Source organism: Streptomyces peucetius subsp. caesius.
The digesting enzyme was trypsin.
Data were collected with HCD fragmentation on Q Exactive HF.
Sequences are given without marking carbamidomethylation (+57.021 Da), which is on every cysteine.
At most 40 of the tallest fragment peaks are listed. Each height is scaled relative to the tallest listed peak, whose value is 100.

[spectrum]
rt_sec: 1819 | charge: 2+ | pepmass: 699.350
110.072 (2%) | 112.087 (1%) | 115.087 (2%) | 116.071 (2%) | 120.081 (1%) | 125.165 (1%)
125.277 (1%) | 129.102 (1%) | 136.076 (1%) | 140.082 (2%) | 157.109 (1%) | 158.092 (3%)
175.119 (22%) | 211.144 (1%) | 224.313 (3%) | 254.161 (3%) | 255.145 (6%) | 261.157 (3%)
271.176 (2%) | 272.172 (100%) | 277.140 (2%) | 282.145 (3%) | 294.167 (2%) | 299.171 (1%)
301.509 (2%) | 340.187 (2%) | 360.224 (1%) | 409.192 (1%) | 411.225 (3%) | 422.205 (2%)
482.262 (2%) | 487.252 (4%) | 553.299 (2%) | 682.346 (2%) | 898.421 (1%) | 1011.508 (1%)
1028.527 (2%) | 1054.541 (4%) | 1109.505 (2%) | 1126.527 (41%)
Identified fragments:
175.119,y1 +R
272.172,y2 +P
294.167,b2 +HR
409.192,b3 +D
898.421,b8
1011.508,b9 +I
1126.527,b10 +D
157.109,y1-H2O
158.092,y1-NH3
254.161,y2-H2O
255.145,y2-NH3
277.140,b2-NH3
1109.505,b10-NH3
110.072,Imm-H
112.087,Imm-R-NH3
120.081,Imm-F
Candidates, best first:
1. HRDEAAFAIDPR - 0.99
PTMs: none | Chemical formula: C60H92N20O19 | Organism: Streptomyces peucetius | Order not shown by the fragments: H1-R2, E4-A8